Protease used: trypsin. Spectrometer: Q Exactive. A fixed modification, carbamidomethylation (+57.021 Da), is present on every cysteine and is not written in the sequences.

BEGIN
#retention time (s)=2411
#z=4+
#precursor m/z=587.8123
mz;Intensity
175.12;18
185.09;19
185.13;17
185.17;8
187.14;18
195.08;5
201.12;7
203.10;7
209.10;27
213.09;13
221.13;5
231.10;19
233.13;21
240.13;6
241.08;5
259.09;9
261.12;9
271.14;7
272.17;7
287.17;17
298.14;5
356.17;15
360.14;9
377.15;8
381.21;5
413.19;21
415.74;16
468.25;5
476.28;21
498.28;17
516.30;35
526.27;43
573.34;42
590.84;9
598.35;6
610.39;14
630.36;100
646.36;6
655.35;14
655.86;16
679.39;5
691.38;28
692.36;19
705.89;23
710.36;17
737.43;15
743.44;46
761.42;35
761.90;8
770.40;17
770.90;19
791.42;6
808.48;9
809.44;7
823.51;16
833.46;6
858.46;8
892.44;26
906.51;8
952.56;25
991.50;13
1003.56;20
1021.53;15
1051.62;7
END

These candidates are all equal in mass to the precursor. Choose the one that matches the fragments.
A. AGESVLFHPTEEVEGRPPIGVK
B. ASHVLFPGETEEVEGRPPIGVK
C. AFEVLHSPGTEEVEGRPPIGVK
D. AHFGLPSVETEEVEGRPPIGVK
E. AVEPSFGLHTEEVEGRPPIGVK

Option D. b and y ions that find a matching peak: 7 for A, 9 for B, 7 for C, 14 for D and 7 for E.

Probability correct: 0.99
Ion assignments: 209.10 -> b2, 356.17 -> b3, 360.14 -> int(ETE), 413.19 -> b4, 498.28 -> a5, 526.27 -> b5, 590.84 -> y11(2+), 610.39 -> y6, 646.36 -> y12-H2O(2+), 655.35 -> y12(2+), 655.86 -> y12(2+) M+1, 692.36 -> b7-H2O, 705.89 -> y13(2+), 710.36 -> b7, 761.90 -> y14-NH3(2+), 770.40 -> y14(2+), 770.90 -> y14(2+) M+1, 791.42 -> b8-H2O, 809.44 -> b8, 823.51 -> y8, 952.56 -> y9, 1051.62 -> y10